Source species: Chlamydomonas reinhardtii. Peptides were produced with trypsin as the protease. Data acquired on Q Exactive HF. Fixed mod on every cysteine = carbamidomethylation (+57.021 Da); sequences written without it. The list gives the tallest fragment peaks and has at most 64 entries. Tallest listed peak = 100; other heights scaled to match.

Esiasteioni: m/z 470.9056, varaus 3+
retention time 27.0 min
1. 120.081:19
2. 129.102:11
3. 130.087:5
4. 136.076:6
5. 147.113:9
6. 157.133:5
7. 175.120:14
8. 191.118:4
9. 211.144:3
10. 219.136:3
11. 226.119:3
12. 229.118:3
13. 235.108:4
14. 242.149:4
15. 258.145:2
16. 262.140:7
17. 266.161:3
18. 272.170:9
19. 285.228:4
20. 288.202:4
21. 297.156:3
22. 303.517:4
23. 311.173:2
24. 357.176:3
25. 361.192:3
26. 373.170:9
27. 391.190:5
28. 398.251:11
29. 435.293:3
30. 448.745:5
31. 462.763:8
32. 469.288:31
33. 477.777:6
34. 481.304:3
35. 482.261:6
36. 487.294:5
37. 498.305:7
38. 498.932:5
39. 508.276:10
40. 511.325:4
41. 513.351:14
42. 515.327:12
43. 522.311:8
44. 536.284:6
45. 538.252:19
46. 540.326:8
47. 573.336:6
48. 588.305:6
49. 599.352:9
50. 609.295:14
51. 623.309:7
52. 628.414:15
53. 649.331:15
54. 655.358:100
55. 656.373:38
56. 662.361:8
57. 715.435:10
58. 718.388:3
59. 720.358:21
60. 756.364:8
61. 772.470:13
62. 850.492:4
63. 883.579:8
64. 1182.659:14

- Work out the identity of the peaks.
  147.113,y1 +K
262.140,y2 +D
538.252,y4 +FE
609.295,y5 +A
756.364,y6 +F
398.251,b3 +RIQ
469.288,b4 +A
540.326,b5 +A
655.358,b6 +D
129.102,y1-H2O
130.087,y1-NH3
373.170,y3-H2O
191.118,b3-NH3++
522.311,b5-H2O
242.149,internal-IQ
120.081,Imm-F

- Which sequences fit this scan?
  RIQAADFAFEDK (confidence 99%)

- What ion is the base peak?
  The signal at m/z 655.358 is annotated b6: the first 6 residues (RIQAAD), charge 1+.